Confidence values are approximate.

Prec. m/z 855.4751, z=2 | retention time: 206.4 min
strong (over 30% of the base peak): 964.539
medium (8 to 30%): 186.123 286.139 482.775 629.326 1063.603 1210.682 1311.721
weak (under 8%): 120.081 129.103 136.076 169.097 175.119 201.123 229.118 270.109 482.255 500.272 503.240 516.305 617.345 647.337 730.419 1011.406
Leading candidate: EVGLTFVPHLTPMIR 0.80 or DIGLTFVPHLTPMIR 0.10
Ions assigned (top candidate):
120.081: imm. F
175.119: y1
201.123: a2
229.118: b2
286.139: b3
482.255: b5-H2O
482.775: y8++
500.272: b5
516.305: y4
617.345: y5
629.326: b6-H2O
647.337: b6
730.419: y6
964.539: y8
1063.603: y9
1210.682: y10
1311.721: y11

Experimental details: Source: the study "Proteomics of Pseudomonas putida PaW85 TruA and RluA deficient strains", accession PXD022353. This one is from Pseudomonas putida KT2440. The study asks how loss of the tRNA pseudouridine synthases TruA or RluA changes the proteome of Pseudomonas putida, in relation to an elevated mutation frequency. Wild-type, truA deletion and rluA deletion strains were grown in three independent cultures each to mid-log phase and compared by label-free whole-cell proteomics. Cleaved with trypsin. Measured on LTQ Orbitrap XL.